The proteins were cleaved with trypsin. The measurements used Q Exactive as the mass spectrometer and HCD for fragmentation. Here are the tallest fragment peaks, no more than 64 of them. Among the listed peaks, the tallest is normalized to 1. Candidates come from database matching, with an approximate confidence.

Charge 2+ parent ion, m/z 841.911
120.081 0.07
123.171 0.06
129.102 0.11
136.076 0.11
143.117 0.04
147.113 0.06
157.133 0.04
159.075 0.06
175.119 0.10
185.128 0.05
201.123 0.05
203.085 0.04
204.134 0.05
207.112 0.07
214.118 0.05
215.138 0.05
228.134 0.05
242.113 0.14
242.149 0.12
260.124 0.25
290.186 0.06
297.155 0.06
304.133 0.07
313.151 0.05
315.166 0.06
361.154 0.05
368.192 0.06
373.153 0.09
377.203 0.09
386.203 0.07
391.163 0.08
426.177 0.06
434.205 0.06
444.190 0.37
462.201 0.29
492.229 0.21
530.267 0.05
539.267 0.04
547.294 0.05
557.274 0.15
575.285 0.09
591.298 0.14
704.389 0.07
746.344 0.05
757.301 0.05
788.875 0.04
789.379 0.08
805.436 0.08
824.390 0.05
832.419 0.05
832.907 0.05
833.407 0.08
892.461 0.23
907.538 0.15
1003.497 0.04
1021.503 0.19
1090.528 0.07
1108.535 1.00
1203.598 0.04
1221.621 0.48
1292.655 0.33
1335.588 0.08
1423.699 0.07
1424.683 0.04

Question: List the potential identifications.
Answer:
  TGTMAISESTLVDTEK [99%]

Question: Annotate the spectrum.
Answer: y10 1108.535, y11 1221.621, b5-18 444.190, y12 1292.655, b5 462.201, b3 260.124, y8 892.461, y4 492.229, y9 1021.503, b6-18 557.274, b3-18 242.113, y5 591.298, y1-18 129.102, b6 575.285, b4-18 373.153, y3 377.203, p-18^2+ isotope 833.407, b4 391.163, y7 805.436, y13 1423.699, y10-18 1090.528, internal TMA 304.133, a5 434.205, y1 147.113, b2 159.075, a6 547.294, internal TL 215.138, p-18^2+ 832.907, internal GTMA 361.154, internal IS 201.123, internal AI 185.128, y9-18 1003.497, internal MA 203.085, internal AI-28 157.133, y11-18 1203.598

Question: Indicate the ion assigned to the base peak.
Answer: m/z 1108.535 is labelled y10, which refers to the last 10 residues (SESTLVDTEK), charge 1+.

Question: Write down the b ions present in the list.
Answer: b2, b3, b4, b5 and b6.

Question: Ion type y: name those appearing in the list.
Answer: y1, y3, y4, y5, y7, y8, y9, y10, y11, y12 and y13.

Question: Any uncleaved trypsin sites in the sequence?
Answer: None were missed.